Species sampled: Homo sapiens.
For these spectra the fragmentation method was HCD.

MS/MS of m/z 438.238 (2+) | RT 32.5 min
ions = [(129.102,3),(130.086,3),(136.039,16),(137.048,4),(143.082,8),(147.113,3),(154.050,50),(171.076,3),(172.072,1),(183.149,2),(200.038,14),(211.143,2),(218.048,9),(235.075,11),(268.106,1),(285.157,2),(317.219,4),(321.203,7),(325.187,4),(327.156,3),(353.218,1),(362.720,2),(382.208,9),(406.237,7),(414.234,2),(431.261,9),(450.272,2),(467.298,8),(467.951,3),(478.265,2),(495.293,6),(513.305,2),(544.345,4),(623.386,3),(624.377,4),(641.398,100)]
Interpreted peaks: y1 = 147.113, y3 = 317.219, y4 = 431.261, y5 = 544.345, y6 = 641.398, y6(2+) = 321.203, b2 = 235.075, y1-H2O = 129.102, y1-NH3 = 130.086, y4-NH3 = 414.234, y6-NH3 = 624.377, b2-CH4SO = 171.076, parent-CH4SO(2+) = 406.237, NG internal = 172.072, PL-CO internal = 183.149, PL internal = 211.143, LNG internal = 285.157, PLN internal = 325.187, PLNG internal = 382.208, PLNGL internal = 495.293
Sequences that fit:
1. SM(+15.99)PLNGLK (very strong)
Modified residues: oxidation on M2; Chemical formula: C37H66N10O12S; Calculated monoisotopic mass: 874.4582 Da; Backbone bonds with an ion: 5 of 7; Taxon: Homo sapiens; Observed mass: 874.461 Da; Order not fixed by the main ion series: S1-M2, G6-L7